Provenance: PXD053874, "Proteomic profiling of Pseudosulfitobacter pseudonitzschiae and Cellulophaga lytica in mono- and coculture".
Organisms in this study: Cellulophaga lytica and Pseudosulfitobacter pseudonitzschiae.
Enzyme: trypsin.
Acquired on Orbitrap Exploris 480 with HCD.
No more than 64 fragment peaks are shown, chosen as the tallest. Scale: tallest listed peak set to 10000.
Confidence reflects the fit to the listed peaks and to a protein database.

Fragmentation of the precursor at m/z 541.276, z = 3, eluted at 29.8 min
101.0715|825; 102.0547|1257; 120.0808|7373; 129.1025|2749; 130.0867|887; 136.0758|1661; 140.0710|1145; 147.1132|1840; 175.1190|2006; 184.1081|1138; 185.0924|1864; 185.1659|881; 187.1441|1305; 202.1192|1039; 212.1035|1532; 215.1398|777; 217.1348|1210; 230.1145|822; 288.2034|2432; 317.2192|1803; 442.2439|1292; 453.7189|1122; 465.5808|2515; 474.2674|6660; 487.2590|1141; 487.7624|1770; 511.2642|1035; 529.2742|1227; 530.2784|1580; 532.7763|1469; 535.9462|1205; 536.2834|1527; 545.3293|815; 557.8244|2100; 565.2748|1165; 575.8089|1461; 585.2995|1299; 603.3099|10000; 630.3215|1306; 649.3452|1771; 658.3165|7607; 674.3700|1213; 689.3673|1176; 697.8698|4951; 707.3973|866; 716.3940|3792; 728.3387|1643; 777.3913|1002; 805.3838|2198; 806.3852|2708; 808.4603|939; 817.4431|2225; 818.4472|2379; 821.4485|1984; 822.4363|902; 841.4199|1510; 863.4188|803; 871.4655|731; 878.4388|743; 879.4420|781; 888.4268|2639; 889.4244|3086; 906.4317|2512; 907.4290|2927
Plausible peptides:
1. RDAVSEFTIEGELR - probable, 90%
Modified residues: none | Elemental formula: C69H112N20O25 | Matched intensity: 49% | Bonds covered: 9 of 13 | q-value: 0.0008 | Protein's organism: Cellulophaga lytica | Precursor neutral mass: 1620.806 Da
Peak labels:
mz,ion
603.3099,y5
658.3165,b6
120.0808,imm. F
474.2674,y4
716.3940,y6
888.4268,b8-H2O
906.4317,b8
288.2034,y2
817.4431,y7
805.3838,b7
175.1190,y1
630.3215,a6
187.1441,int TI-CO
585.2995,y5-H2O
442.2439,b4
102.0547,imm. E
529.2742,b5
453.7189,b8²⁺
511.2642,b5-H2O
777.3913,a7
879.4420,a8 M+1
215.1398,int TI
878.4388,a8